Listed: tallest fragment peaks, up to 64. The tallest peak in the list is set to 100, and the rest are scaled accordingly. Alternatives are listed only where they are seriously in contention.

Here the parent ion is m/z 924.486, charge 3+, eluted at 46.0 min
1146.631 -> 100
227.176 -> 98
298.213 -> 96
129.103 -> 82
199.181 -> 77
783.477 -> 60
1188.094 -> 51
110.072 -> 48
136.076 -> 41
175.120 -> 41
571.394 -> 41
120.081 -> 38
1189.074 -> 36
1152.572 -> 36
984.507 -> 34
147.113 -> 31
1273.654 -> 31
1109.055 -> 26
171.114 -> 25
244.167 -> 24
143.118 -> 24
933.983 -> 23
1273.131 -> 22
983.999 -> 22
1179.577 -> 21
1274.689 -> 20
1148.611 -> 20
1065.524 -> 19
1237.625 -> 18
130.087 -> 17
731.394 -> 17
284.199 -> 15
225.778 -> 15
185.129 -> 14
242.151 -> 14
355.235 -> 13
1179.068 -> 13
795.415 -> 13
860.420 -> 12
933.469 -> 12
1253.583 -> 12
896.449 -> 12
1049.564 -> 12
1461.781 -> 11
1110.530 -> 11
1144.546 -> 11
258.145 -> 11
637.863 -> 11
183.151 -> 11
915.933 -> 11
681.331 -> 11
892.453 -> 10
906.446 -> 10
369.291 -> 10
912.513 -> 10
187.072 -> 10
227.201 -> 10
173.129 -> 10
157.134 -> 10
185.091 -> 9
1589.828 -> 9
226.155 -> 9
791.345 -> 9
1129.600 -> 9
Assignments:
110.07	imm. H
120.08	imm. F
136.08	imm. Y
143.12	AV-CO internal
157.13	LA-CO internal
171.11	AV internal
175.12	y1
185.13	LA internal
187.07	EG internal
199.18	a2
226.16	KP internal
227.18	b2
242.15	AVA internal
258.15	EK internal
284.20	LAV internal
298.21	b3
355.24	LAVA internal
571.39	y5
637.86	y11++
783.48	y7
795.42	y14++
912.51	y8
933.47	y16++
984.00	y17++
984.51	y17++ 13C
1049.56	y9
1065.52	y18++
1109.06	y19++
1129.60	y10-NH3
1146.63	y10
1152.57	y20++
1179.07	y21-H2O++
1179.58	y21-NH3++
1188.09	y21++
1237.63	y22++
1273.13	y23++
1589.83	y14
Putative peptide: LLAVASSYTFEEGEKPHEPDAIIVR
Chance of being right: 0.90
Next best: none found
Modified residues: none | Chemical formula: C125H195N31O40 | Calculated mass: 2770.4178 Da | Bonds covered: 16 of 24 | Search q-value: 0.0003 | Order taken from the database: F10-E11, E12-E14, P19-D20, A21-V24

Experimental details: The protease used was trypsin. Fragmentation mode: HCD.